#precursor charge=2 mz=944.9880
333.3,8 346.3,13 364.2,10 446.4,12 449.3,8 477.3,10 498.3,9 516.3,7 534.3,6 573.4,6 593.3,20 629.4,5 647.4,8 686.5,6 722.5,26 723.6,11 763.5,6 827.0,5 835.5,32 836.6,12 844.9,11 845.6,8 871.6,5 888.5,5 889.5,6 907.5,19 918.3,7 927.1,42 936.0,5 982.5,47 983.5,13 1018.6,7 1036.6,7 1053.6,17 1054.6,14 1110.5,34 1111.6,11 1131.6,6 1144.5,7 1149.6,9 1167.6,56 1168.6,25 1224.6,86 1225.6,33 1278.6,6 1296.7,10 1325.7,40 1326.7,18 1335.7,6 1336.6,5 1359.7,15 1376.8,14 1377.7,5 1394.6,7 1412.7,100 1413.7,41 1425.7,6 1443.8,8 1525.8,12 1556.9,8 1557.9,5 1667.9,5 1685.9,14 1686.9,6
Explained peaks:
333.3 → y3
446.4 → y4
593.3 → y5
835.5 → y7
982.5 → y8
1053.6 → y9
1110.5 → y10
1167.6 → y11
1224.6 → y12
1325.7 → y13
1412.7 → y14
1525.8 → y15
763.5 → y15^2
844.9 → y16^2
888.5 → y17^2
364.2 → b3
477.3 → b4
907.5 → b10
1054.6 → b11
1296.7 → b13
1443.8 → b14
1556.9 → b15
1685.9 → b16
1394.6 → y14-18
346.3 → b3-18
647.4 → b6-18
889.5 → b10-18
1278.6 → b13-18
1425.7 → b14-18
1667.9 → b16-18
449.3 → a4
722.5 → y6 or b7
1149.6 → b12-18 or y11-18
936.0 → parent-18^2
836.6 → y7 isotope
983.5 → y8 isotope
1111.6 → y10 isotope
1168.6 → y11 isotope
1225.6 → y12 isotope
1326.7 → y13 isotope
1413.7 → y14 isotope
1557.9 → b15 isotope
1686.9 → b16 isotope
Likeliest peptide: ISYISTGGGAFLEFLEGK
Chance of being right: 99%
Mods: none
Matched intensity: 82%
Observed mass: 1887.961 Da
Order taken from the database: L12-E13, G17-K18

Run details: The protease here was trypsin. Fragment m/z values are accurate only to about 0.5.